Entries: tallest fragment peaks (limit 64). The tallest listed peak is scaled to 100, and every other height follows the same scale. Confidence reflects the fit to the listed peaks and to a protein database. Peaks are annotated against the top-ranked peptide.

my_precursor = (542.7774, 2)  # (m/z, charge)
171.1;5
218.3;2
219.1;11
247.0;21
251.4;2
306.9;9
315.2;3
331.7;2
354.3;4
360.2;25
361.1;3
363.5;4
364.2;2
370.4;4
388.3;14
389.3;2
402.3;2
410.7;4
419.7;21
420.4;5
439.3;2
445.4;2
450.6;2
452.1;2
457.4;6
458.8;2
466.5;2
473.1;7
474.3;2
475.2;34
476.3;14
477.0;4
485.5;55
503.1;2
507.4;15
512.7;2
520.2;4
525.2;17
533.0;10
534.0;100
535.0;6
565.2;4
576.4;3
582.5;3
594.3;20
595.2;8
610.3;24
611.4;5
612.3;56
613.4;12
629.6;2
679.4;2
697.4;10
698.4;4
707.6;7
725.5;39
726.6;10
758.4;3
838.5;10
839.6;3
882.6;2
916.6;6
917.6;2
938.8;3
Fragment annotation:
- 219.1: a2
- 247.0: b2
- 306.9: y6++
- 360.2: b3
- 361.1: b3 iso1
- 388.3: y4
- 389.3: y4 iso1
- 419.7: y8++
- 475.2: y5
- 476.3: y5 iso1
- 485.5: y9++
- 534.0: prec-H2O++
- 594.3: y6-H2O
- 610.3: b5
- 611.4: b5 iso1
- 612.3: y6
- 613.4: y6 iso1
- 697.4: b6
- 698.4: b6 iso1
- 725.5: y7
- 726.6: y7 iso1
- 838.5: y8
- 839.6: y8 iso1
Sequences that fit:
1. DMLLHSPSGK, probability 99%
PTMs: none
Molecular formula: C46H77N13O15S
Explained intensity: 75%
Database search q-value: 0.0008
Protein: galacturonan 1,4-alpha-galacturonidase (M408DRAFT_66885, A0A0C2XLR1)
Organism: Serendipita vermifera
Measured neutral mass: 1083.540 Da
Residues the ladder does not order: P7-K10

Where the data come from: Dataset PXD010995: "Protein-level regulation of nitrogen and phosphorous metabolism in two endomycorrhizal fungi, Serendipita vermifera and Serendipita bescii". Species: Serendipita vermifera MAFF 305830. Fungal material lysed in SDS buffer, proteins TCA-precipitated, denatured, reduced and trypsin-digested; peptides analysed by two-dimensional LC-MS/MS on an LTQ Orbitrap. Conditions of this sample: method: 2D LC-MS/MS, LTQ Orbitrap. Digested with trypsin. MS2 resolution: low (0.5 m/z tolerance).